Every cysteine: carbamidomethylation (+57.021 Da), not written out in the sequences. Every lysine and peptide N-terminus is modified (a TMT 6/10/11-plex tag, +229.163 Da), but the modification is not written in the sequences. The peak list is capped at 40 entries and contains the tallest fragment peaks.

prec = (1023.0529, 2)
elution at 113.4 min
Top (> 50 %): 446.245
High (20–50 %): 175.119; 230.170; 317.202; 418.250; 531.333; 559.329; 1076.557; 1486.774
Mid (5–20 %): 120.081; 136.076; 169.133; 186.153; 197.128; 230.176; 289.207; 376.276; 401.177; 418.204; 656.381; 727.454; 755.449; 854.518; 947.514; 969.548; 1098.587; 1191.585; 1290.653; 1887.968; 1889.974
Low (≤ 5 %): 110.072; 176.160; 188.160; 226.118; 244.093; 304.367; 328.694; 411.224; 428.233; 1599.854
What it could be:
- SELPVVDETTTLLNER - high
Chemical formula: C85[13C]4H150N21[15N]O32 | Calculated monoisotopic mass: 2044.0891 Da | Matched intensity: 87% | Bonds covered: 10 of 15 | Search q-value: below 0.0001 | Source protein: Metal transporter CNNM4 (CNNM4, Q6P4Q7) | Organism: Homo sapiens | Residues the ladder does not order: T9-L13, N14-E15
Identified fragments: 169.133 int PV-28; 175.119 y1; 197.128 int PV; 230.170 whole tag; 244.093 int NE; 289.207 a1; 317.202 b1; 401.177 y3-17; 411.224 int PVVD; 418.204 y3; 418.250 a2; 428.233 b2-18; 446.245 b2; 531.333 a3; 559.329 b3; 656.381 b4; 727.454 a5; 755.449 b5; 854.518 b6; 947.514 y8; 969.548 b7; 1076.557 y9; 1098.587 b8; 1191.585 y10; 1290.653 y11; 1486.774 y13; 1599.854 y14

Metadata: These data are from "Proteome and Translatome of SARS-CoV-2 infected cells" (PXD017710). This sample is of Homo sapiens origin. The sample: run type: fraction series; material: cells; fraction: 2. The peptides come from proteins digested with trypsin. For these measurements the instrument was Q Exactive HF and fragmentation was done by HCD.